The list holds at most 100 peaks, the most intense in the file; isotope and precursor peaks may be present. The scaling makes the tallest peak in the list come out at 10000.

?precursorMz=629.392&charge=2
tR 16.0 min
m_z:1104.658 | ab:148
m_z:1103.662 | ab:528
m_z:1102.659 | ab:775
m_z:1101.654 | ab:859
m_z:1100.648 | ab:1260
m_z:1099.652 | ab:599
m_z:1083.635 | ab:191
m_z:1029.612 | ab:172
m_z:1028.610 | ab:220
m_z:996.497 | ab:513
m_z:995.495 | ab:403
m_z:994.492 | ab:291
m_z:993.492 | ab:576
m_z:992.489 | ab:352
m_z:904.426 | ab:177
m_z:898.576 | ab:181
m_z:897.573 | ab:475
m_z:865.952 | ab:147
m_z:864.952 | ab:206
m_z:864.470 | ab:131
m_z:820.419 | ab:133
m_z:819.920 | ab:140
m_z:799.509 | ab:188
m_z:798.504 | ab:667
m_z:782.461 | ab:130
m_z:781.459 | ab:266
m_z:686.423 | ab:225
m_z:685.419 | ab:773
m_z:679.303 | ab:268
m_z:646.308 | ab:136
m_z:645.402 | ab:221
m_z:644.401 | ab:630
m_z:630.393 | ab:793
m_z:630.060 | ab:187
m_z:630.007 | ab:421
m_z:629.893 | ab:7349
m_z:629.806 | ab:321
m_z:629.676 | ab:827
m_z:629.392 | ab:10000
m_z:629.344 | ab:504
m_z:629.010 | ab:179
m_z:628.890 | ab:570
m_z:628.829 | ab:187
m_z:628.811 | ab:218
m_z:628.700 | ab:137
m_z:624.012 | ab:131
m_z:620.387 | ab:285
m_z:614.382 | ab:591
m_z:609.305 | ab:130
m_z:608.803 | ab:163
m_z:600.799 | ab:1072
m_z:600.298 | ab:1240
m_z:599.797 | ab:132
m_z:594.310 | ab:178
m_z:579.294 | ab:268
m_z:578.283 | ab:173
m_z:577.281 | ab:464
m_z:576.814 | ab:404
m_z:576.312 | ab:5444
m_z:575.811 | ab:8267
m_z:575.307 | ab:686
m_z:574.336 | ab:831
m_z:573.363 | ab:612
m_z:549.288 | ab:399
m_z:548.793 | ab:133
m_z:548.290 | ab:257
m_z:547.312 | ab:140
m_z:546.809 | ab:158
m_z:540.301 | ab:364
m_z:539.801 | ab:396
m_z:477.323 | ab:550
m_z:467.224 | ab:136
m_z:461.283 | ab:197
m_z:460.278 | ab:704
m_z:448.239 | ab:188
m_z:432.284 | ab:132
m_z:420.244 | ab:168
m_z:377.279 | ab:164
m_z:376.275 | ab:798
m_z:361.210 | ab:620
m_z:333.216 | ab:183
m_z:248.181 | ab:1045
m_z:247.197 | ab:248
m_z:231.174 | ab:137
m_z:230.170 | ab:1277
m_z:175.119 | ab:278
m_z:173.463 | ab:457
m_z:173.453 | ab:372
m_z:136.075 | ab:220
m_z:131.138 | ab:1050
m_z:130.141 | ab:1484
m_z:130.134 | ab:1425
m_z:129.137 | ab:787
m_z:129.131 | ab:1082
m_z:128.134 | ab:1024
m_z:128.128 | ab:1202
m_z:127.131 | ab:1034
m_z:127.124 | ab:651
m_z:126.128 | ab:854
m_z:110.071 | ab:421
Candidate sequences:
1. [TMT6plex]-MVIAHTK[TMT6plex] (99%)
Modifications: a TMT 6/10/11-plex tag on the N-terminus and a TMT 6/10/11-plex tag on K7
Molecular formula: C51[13C]8H102N12[15N]2O13S
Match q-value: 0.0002
Protein match: Beta-glucuronidase (GUSB, P08236)
Location: 465-471
Taxon: Homo sapiens
Order taken from the database: none
Marked peaks: 629.392 is prec^2+; 629.893 is prec^2+ 13C; 130.141 is reporter ion; 130.134 is reporter ion; 230.170 is whole tag; 128.128 is reporter ion; 129.131 is reporter ion; 131.138 is reporter ion; 127.131 is reporter ion; 128.134 is reporter ion; 126.128 is reporter ion; 376.275 is y1; 630.393 is prec^2+ 13C2; 129.137 is reporter ion; 685.419 is y4; 460.278 is b2; 798.504 is y5; 127.124 is reporter ion; 644.401 is b4; 361.210 is b1; 573.363 is b3; 614.382 is y3; 477.323 is y2; 897.573 is y6; 110.071 is Imm-H; 620.387 is prec-18^2+; 781.459 is b5; 686.423 is y4 13C; 645.402 is b4 13C; 461.283 is b2 13C; 799.509 is y5 13C; 333.216 is a1; 898.576 is y6 13C; 377.279 is y1 13C; 231.174 is whole tag 13C; 432.284 is a2; 782.461 is b5 13C

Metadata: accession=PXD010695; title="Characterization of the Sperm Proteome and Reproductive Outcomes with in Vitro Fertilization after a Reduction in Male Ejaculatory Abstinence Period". Sample from Homo sapiens. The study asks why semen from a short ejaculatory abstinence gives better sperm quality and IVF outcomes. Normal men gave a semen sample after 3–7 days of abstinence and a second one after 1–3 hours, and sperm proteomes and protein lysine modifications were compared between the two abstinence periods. Sample conditions: material: sperm from semen; clinical group: normal. Digested with trypsin. How were the spectra acquired? On Orbitrap Fusion, using HCD.